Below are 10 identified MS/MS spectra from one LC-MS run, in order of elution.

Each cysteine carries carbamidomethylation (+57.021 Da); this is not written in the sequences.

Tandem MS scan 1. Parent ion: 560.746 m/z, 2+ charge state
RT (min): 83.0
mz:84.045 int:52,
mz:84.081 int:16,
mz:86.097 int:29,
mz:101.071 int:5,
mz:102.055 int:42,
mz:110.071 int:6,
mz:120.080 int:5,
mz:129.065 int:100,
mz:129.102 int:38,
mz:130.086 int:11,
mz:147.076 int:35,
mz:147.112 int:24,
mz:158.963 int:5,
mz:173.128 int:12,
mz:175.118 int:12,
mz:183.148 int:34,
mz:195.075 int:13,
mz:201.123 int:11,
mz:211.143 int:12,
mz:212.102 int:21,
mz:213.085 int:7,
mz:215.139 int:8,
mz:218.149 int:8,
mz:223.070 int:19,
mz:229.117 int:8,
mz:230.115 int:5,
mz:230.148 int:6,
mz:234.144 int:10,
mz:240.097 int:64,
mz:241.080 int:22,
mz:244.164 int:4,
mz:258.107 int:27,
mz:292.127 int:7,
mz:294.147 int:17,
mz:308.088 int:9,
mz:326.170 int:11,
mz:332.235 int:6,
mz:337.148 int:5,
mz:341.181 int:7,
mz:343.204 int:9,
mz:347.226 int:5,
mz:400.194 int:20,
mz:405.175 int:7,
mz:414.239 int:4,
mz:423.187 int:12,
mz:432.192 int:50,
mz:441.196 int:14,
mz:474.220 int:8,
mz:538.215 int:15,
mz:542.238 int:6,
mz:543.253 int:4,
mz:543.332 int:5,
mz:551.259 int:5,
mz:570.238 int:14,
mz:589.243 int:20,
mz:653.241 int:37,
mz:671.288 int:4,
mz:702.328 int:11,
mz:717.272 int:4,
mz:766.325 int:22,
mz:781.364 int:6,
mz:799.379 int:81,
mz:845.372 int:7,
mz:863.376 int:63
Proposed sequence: EQPLDDEM(ox)K, very strong, 99%
Matched intensity: 65%
Organism: Danio rerio
Order taken from the database: E1-Q2
Peak labels: 84.05 E-H2O immonium | 84.08 K-NH3 immonium | 86.10 L/I immonium | 101.07 Q immonium | 102.06 a1 | 129.10 y1-H2O | 130.09 y1-NH3 | 147.11 y1 | 230.12 a2 | 230.15 y2-CH4SO | 240.10 b2-H2O | 241.08 b2-NH3 | 258.11 b2 | 294.15 y2 | 326.17 internal PLD | 337.15 b3-H2O | 400.19 y7-CH4SO++ | 405.18 y3-H2O | 423.19 y3 | 432.19 y7++ | 441.20 internal PLDD | 474.22 y4-CH4SO | 538.22 y4 | 570.24 internal PLDDE | 589.24 y5-CH4SO | 653.24 y5 | 702.33 y6-CH4SO | 717.27 internal PLDDEM(ox) | 766.33 y6 | 799.38 y7-CH4SO | 845.37 y7-H2O | 863.38 y7

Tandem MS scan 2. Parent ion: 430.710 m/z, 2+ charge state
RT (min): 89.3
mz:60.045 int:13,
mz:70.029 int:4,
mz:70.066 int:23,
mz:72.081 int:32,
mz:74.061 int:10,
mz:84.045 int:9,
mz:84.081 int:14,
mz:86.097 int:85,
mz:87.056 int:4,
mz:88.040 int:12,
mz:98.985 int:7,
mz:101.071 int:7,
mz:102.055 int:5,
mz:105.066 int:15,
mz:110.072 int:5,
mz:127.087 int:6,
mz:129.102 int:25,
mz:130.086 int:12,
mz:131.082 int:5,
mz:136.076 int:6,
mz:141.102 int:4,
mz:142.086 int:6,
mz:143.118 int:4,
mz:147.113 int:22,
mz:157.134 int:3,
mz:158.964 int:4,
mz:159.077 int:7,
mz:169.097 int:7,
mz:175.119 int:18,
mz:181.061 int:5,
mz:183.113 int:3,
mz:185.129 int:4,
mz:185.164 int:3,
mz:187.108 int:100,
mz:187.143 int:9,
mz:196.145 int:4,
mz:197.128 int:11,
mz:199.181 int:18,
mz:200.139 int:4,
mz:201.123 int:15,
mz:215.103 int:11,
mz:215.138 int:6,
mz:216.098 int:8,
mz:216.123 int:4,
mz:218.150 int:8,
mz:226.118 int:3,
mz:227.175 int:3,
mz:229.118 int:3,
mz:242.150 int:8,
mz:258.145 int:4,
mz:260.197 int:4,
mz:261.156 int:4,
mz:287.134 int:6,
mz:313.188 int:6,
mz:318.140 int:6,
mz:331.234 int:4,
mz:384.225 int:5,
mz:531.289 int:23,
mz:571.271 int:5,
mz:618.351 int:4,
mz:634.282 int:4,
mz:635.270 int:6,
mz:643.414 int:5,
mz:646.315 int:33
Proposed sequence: DVDGGIER, strong, 90%
Matched intensity: 46%
Organism: Danio rerio
Order taken from the database: D1-V2, G4-E7
Peak labels: 72.08 V immonium | 84.05 E-H2O immonium | 86.10 L/I immonium | 88.04 a1 | 102.06 E immonium | 175.12 y1 | 187.11 a2 | 215.10 b2 | 287.13 y2-NH3 | 531.29 y5 | 646.32 y6

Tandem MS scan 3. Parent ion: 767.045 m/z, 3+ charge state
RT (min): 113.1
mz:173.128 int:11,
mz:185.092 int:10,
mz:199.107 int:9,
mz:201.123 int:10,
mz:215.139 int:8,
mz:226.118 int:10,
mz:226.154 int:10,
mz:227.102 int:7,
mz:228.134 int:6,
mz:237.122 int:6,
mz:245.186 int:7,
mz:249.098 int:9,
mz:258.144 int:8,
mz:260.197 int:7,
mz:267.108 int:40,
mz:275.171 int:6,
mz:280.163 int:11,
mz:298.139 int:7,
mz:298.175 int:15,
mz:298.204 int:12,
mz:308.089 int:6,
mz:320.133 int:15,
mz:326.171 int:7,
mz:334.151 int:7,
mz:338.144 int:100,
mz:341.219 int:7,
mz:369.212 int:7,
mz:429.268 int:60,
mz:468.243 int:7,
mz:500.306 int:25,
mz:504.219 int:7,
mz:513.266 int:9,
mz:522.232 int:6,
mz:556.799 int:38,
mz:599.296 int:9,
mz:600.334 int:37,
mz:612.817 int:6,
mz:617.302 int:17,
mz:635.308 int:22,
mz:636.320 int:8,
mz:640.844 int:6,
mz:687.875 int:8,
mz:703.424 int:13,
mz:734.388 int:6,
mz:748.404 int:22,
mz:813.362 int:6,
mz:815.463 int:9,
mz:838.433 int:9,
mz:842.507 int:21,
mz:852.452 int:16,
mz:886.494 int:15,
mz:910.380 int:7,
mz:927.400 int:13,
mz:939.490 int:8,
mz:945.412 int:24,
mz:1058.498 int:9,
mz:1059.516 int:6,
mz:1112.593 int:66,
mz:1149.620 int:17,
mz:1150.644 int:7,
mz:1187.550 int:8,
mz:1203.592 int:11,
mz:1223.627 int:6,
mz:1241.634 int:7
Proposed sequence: EDKLDTENIEPEASKPVEQK, strong, 90%
Matched intensity: 30%
Organism: Danio rerio
Order taken from the database: E1-N8, P11-E12, S14-K15, P16-E18, Q19-K20
Peak labels: 258.14 y2-NH3 | 275.17 y2 | 298.14 internal PEA | 326.17 internal PVE | 468.24 b4-H2O | 513.27 internal PEASK | 556.80 y10++ | 600.33 y5 | 813.36 b7-H2O | 815.46 y7 | 886.49 y8 | 927.40 b8-H2O | 945.41 b8 | 1058.50 b9 | 1112.59 y10 | 1187.55 b10 | 1223.63 y11-H2O | 1241.63 y11

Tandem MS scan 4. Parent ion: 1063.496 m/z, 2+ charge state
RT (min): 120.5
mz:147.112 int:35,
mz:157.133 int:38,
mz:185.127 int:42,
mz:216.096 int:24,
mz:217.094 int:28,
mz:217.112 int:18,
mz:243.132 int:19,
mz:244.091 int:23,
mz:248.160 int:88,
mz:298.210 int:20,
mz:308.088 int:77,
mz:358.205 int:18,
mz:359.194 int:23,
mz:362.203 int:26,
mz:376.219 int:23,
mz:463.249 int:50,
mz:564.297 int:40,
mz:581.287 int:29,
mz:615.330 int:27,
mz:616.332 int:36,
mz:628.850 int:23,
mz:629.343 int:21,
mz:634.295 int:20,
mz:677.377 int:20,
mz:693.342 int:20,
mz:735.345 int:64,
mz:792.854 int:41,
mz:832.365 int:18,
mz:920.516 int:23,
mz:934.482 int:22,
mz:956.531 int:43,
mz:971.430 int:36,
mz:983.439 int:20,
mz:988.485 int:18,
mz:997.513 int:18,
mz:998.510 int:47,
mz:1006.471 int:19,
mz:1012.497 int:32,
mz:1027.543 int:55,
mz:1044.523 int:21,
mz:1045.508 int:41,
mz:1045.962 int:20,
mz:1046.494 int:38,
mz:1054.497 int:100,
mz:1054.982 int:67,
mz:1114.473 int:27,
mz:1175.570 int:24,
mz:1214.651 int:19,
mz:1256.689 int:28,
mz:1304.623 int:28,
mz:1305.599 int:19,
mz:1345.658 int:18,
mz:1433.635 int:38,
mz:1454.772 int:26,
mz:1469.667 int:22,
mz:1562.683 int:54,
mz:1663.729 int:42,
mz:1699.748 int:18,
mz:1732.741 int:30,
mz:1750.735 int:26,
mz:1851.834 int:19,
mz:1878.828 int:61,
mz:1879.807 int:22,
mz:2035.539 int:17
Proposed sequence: AIIEDDQARYEEETSQTK, very strong, 99%
Matched intensity: 58%
Organism: Danio rerio
Order taken from the database: A1-I2, Q7-R9
Peak labels: 147.11 y1 | 157.13 a2 | 185.13 b2 | 216.10 internal SQ | 243.13 internal IE | 244.09 internal DQ | 248.16 y2 | 298.21 b3 | 358.21 y3-H2O | 359.19 y3-NH3 | 376.22 y3 | 463.25 y4 | 564.30 y5 | 693.34 y6 | 735.35 y12++ | 792.85 y13++ | 832.37 b14++ | 971.43 y16++ | 1012.50 b9 | 1054.50 prec-H2O++ | 1054.98 prec-NH3++ | 1114.47 y9 | 1175.57 b10 | 1304.62 b11 | 1433.64 b12 | 1469.67 y12 | 1562.68 b13 | 1663.73 b14 | 1699.75 y14 | 1732.74 b15-H2O | 1750.74 b15 | 1878.83 b16

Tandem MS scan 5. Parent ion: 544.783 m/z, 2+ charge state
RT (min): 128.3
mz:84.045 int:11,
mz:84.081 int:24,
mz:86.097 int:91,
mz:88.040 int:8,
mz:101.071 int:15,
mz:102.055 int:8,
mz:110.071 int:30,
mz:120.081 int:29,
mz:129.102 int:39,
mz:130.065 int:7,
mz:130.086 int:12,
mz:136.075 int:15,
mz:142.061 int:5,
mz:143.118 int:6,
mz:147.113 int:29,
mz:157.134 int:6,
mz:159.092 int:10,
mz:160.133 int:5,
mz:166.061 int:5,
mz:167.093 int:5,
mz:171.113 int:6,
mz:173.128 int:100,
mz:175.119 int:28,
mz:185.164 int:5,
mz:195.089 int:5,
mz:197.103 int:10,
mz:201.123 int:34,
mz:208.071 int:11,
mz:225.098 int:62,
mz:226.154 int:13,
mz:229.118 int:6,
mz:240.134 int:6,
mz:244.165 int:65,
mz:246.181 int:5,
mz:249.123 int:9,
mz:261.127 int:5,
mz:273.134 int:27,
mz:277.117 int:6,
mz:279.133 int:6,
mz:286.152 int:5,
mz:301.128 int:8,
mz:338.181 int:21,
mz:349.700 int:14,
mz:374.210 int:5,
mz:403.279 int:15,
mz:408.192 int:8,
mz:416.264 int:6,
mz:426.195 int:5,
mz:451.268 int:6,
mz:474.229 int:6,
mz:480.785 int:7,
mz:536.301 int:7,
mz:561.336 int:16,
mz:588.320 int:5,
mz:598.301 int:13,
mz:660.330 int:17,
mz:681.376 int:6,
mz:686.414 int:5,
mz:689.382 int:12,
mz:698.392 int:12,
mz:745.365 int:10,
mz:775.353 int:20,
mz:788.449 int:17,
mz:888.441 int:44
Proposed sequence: TVLDDELQR, very strong, 98%
Matched intensity: 36%
Organism: Danio rerio
Order taken from the database: T1-V2, D5-E6, L7-Q8
Peak labels: 84.05 E-H2O immonium | 86.10 L/I immonium | 88.04 D immonium | 101.07 Q immonium | 102.06 E immonium | 173.13 a2 | 175.12 y1 | 201.12 b2 | 286.15 y2-NH3 | 416.26 y3 | 660.33 y5 | 775.35 y6 | 888.44 y7

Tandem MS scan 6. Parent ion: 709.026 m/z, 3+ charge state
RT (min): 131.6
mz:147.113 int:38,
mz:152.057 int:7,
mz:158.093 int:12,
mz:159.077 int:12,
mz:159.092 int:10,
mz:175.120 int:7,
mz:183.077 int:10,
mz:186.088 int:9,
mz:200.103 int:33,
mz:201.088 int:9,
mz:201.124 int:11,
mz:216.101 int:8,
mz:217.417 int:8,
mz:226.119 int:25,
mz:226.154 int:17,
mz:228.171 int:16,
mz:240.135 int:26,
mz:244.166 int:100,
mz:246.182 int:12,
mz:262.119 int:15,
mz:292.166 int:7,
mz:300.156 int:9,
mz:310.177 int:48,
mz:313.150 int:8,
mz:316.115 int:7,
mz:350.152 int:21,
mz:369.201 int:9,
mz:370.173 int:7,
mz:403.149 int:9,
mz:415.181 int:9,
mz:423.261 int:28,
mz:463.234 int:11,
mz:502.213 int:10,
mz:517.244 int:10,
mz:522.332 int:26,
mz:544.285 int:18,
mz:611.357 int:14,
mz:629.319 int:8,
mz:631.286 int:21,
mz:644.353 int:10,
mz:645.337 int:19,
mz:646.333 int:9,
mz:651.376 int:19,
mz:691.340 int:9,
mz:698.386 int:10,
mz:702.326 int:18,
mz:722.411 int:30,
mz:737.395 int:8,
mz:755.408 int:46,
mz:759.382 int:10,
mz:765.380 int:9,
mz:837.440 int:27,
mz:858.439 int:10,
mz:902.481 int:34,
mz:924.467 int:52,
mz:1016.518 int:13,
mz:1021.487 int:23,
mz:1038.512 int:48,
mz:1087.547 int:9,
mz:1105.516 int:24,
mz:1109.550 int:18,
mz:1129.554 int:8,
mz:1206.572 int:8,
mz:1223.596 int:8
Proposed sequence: GTVKPQSGFNANSDAEVLYK, very strong, 99%
Matched intensity: 69%
Organism: Danio rerio
Order taken from the database: G1-T2, V3-Q6
Peak labels: 147.11 y1 | 158.09 internal NA-CO | 159.08 b2 | 183.08 internal AE-H2O | 186.09 internal NA | 201.09 internal AE | 201.12 internal TV | 216.10 internal QS | 226.12 internal PQ | 226.15 internal KP | 228.17 internal VK | 240.14 b3-H2O | 262.12 internal FN | 292.17 y2-H2O | 300.16 internal AEV | 310.18 y2 | 313.15 internal PQS | 316.12 internal DAE | 369.20 b8-H2O++ | 370.17 internal PQSG | 403.15 internal SDAE | 415.18 internal DAEV | 423.26 y3 | 517.24 internal PQSGF | 522.33 y4 | 544.29 b11++ | 611.36 b6 | 631.29 internal PQSGFN | 651.38 y5 | 698.39 b7 | 722.41 y6 | 737.40 b8-H2O | 755.41 b8 | 837.44 y7 | 902.48 b9 | 924.47 y8 | 1016.52 b10 | 1021.49 y9-NH3 | 1038.51 y9 | 1087.55 b11 | 1109.55 y10 | 1206.57 y11-NH3 | 1223.60 y11

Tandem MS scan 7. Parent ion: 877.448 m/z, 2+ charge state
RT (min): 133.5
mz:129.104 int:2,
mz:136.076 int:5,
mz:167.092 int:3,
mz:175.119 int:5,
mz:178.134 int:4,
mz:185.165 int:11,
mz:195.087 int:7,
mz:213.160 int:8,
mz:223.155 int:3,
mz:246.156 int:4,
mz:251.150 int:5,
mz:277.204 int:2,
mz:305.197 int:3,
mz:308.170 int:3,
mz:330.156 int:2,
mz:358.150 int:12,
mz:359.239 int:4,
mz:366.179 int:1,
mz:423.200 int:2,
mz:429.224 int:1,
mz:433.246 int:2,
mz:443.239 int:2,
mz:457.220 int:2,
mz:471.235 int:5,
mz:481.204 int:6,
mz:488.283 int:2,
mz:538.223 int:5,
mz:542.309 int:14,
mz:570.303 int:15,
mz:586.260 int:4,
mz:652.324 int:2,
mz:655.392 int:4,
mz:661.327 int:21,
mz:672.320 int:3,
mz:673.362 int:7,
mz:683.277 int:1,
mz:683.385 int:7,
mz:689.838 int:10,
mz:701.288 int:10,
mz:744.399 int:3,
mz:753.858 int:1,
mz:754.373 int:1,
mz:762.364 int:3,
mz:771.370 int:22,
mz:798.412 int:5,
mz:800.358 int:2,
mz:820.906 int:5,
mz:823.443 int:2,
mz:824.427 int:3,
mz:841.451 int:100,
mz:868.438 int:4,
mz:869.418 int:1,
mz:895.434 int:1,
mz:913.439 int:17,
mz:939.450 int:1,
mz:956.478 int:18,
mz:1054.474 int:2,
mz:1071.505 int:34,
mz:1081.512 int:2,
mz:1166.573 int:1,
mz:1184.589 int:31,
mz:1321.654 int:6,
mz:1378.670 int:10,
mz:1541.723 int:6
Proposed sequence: IVYGHLDDPAGQEIAR, very strong, 99%
Matched intensity: 90%
Organism: Danio rerio
Order taken from the database: G11-Q12
Peak labels: 136.08 Y immonium | 167.09 internal GH-CO | 175.12 y1 | 185.17 a2 | 195.09 internal GH | 213.16 b2 | 223.16 internal HL-CO | 246.16 y2 | 251.15 internal HL | 308.17 internal GHL | 358.15 internal YGH | 359.24 y3 | 366.18 internal HLD | 423.20 internal GHLD | 433.25 b4 | 457.22 b8++ | 471.24 internal YGHL | 481.20 internal HLDD | 488.28 y4 | 542.31 a5 | 570.30 b5 | 652.32 y12-H2O++ | 655.39 a6 | 661.33 y12++ | 673.36 y6 | 683.39 b6 | 689.84 y13++ | 744.40 y7 | 762.36 y14-H2O++ | 771.37 y14++ | 798.41 b7 | 820.91 y15++ | 823.44 y8-H2O | 824.43 y8-NH3 | 841.45 y8 | 868.44 prec-H2O++ | 895.43 b8-H2O | 913.44 b8 | 939.45 y9-NH3 | 956.48 y9 | 1054.47 y10-NH3 | 1071.51 y10 | 1166.57 y11-H2O | 1184.59 y11 | 1321.65 y12 | 1378.67 y13 | 1541.72 y14

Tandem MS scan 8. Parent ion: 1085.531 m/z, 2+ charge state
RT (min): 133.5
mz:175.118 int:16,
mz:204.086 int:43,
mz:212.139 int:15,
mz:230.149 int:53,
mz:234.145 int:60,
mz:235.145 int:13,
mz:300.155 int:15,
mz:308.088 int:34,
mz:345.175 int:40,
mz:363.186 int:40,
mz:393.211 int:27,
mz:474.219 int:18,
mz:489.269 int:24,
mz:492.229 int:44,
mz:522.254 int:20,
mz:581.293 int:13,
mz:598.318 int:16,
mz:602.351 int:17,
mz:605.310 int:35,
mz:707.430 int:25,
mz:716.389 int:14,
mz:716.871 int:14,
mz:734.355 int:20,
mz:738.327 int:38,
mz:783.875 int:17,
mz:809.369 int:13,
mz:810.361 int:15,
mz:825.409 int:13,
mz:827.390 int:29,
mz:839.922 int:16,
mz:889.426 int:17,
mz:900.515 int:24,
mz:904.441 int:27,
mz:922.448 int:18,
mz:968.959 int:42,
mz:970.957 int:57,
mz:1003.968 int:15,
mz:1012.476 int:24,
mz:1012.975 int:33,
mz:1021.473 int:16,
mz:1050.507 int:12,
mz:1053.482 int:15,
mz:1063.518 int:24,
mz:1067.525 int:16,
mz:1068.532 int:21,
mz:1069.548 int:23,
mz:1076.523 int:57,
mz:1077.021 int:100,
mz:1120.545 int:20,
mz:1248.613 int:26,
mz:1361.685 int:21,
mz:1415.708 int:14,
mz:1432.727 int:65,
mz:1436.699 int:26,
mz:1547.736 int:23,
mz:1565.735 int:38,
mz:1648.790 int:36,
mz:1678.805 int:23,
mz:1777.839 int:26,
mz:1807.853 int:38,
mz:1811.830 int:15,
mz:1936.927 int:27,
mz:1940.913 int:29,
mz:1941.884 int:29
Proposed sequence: TKYETDAIQRTEELEESK, very strong, 99%
Matched intensity: 73%
Order taken from the database: T1-K2, R10-E12
Peak labels: 212.14 b2-H2O | 230.15 b2 | 234.15 y2 | 300.16 internal DAI | 345.18 y3-H2O | 363.19 y3 | 393.21 b3 | 474.22 y4-H2O | 492.23 y4 | 522.25 b4 | 605.31 y5 | 716.87 y12++ | 734.36 y6 | 738.33 b6 | 809.37 b7 | 839.92 b14++ | 889.43 y15++ | 904.44 b15++ | 922.45 b8 | 968.96 b16++ | 970.96 y16++ | 1003.97 b17-NH3++ | 1012.48 b17++ | 1012.98 b17++ M+1 | 1050.51 b9 | 1076.52 prec-H2O++ | 1077.02 prec-NH3++ | 1120.55 y9 | 1248.61 y10 | 1361.69 y11 | 1415.71 y12-NH3 | 1432.73 y12 | 1436.70 b12 | 1547.74 y13 | 1565.74 b13 | 1648.79 y14 | 1678.81 b14 | 1777.84 y15 | 1807.85 b15 | 1936.93 b16 | 1940.91 y16

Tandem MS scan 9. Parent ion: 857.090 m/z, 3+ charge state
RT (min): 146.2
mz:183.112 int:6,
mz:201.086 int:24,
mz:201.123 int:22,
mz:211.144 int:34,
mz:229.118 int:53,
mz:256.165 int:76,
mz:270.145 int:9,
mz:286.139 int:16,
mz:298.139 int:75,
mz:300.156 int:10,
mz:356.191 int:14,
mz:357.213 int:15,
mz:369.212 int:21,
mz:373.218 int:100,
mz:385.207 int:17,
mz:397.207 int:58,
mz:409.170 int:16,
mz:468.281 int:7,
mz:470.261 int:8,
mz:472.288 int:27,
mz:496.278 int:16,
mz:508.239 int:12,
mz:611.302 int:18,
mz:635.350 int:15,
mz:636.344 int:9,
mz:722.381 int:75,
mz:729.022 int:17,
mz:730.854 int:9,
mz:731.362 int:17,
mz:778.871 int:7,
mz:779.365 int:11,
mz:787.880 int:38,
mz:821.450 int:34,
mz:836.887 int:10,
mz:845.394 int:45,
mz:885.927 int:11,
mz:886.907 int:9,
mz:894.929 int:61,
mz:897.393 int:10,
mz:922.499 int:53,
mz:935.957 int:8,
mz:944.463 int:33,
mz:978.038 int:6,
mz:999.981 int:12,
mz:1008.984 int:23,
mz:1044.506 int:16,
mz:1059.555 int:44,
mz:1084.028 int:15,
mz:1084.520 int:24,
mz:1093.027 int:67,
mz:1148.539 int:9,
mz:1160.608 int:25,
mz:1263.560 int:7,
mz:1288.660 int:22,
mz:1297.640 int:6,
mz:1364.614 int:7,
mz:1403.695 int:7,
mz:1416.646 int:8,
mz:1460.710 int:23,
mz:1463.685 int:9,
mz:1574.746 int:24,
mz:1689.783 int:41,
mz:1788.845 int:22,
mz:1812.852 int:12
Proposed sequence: GVVEPAEVVDNGDQTHTVSYVPTR, very strong, 99%
Matched intensity: 84%
Organism: Danio rerio
Order taken from the database: G1-V3, P22-R24
Peak labels: 183.11 internal TV-H2O | 201.09 internal AE | 201.12 internal TV | 229.12 internal VE | 256.17 b3 | 298.14 internal EPA | 300.16 internal AEV | 356.19 y3-NH3 | 357.21 a4 | 373.22 y3 | 385.21 b4 | 397.21 internal VEPA | 472.29 y4 | 496.28 internal PAEVV | 611.30 internal PAEVVD | 635.35 y5 | 722.38 y6 | 730.85 y13++ | 778.87 y14-H2O++ | 779.37 y14-NH3++ | 787.88 y14++ | 821.45 y7 | 836.89 y15-NH3++ | 845.39 y15++ | 885.93 y16-H2O++ | 894.93 y16++ | 922.50 y8 | 935.96 y17-NH3++ | 944.46 y17++ | 999.98 y18-H2O++ | 1008.98 y18++ | 1044.51 y19++ | 1059.56 y9 | 1084.03 y20-H2O++ | 1084.52 y20-NH3++ | 1093.03 y20++ | 1160.61 y10 | 1288.66 y11 | 1403.70 y12 | 1460.71 y13 | 1574.75 y14 | 1689.78 y15 | 1788.85 y16

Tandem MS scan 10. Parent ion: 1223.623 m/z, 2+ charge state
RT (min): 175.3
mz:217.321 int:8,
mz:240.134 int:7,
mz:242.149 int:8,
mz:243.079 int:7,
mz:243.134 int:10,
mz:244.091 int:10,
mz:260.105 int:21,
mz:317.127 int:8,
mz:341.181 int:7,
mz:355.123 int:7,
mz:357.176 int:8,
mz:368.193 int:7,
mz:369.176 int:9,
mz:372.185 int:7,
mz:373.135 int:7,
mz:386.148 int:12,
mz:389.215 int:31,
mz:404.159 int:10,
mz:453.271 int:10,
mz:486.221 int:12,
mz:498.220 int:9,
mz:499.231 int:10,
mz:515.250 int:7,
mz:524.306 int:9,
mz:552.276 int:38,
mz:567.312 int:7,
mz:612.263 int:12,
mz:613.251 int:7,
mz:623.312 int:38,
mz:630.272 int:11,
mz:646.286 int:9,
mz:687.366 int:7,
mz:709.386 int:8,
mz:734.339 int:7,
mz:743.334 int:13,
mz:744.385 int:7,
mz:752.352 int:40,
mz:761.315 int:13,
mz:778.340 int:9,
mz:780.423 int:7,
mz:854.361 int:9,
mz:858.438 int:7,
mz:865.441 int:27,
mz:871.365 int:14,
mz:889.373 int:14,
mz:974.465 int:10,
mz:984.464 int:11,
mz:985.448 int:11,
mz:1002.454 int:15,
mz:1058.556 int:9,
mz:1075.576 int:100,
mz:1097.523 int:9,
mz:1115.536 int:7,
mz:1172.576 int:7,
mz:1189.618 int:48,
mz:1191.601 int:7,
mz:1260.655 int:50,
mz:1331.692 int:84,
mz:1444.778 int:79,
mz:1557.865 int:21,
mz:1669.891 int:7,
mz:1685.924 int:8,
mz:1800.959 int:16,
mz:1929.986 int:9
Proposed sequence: MQGSLEDQIIAANPLLEAYGNAK, very strong, 99%
Matched intensity: 82%
Order taken from the database: M1-Q2, P14-L15, G20-K23
Peak labels: 242.15 internal QI | 243.08 b2-NH3 | 243.13 internal LE | 244.09 internal DQ | 260.11 b2 | 317.13 b3 | 355.12 internal EDQ-H2O | 357.18 internal DQI | 372.19 y4-NH3 | 373.14 internal EDQ | 386.15 b4-H2O | 389.22 y4 | 404.16 b4 | 453.27 internal PLLE | 486.22 internal LEDQ | 499.23 b5-H2O | 524.31 internal PLLEA | 552.28 y5 | 623.31 y6 | 646.29 b6 | 687.37 internal PLLEAY | 734.34 y7-H2O | 752.35 y7 | 761.32 b7 | 865.44 y8 | 871.37 b8-H2O | 889.37 b8 | 974.47 a9 | 1002.45 b9 | 1058.56 y10-NH3 | 1075.58 y10 | 1097.52 b10-H2O | 1115.54 b10 | 1189.62 y11 | 1260.66 y12 | 1331.69 y13 | 1444.78 y14 | 1557.87 y15 | 1685.92 y16 | 1800.96 y17 | 1929.99 y18

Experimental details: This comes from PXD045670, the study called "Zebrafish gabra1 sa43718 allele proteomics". The sample was sourced from Danio rerio. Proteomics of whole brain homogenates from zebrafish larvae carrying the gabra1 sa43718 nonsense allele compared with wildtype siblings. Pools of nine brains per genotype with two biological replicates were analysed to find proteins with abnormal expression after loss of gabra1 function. enzyme=trypsin. Instrument = Q Exactive.